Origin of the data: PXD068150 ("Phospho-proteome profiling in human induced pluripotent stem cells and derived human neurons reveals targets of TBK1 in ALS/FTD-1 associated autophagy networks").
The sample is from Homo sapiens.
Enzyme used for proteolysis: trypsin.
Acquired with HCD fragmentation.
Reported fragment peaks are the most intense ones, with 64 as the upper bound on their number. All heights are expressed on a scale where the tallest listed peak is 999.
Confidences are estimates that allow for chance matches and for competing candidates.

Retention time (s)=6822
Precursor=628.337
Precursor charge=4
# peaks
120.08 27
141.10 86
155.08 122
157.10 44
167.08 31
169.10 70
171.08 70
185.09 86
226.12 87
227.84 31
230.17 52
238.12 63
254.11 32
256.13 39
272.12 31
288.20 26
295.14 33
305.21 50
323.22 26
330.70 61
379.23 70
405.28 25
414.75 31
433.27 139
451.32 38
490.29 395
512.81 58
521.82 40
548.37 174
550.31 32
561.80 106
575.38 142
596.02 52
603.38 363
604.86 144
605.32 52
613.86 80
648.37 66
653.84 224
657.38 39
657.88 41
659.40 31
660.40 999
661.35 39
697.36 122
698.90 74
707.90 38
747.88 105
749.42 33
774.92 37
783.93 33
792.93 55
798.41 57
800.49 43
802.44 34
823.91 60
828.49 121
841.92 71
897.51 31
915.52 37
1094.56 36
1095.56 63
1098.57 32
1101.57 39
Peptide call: [TMTpro]-QGLGPASTTSPSPGPRS[Phospho]PK[TMTpro]
Est. probability: 0.85
Alternatives: [TMTpro]-QGLGPASTTSPS[Phospho]PGPRSPK[TMTpro] [0.15]
Calculated monoisotopic mass: 2509.3187 Da
Bond coverage: 13 of 18
Protein: Rho GTPase-activating protein 4 (ARHGAP4, P98171)
Observed mass: 2509.319 Da
Order taken from the database: P5-A6, P13-S17
Peaks accounted for (top candidate): internal PA-CO (141.10), internal GP (155.08), internal SP-CO (157.10), internal SP-H2O (167.08), internal PA (169.10), internal SP (185.09), internal GPA (226.12), internal PAS-H2O (238.12), internal SPS-H2O (254.11), internal PAS (256.13), internal SPS (272.12), cleaved tag (305.21), a1 (405.28), b1 (433.27), y1 (451.32), b2 (490.29), y7-H3PO4++ (512.81), y2 (548.37), y7++ (561.80), a3 (575.38), b3 (603.38), y9-H3PO4++ (604.86), y8++ (605.32), y10-H3PO4++ (648.37), y9++ (653.84), b4 (660.40), y10++ (697.36), y11-H3PO4++ (698.90), y11++ (747.88), y12-H3PO4++ (749.42), y13-H3PO4++ (792.93), y12++ (798.41), a6 (800.49), b6 (828.49), y13++ (841.92), b7-H2O (897.51), b7 (915.52)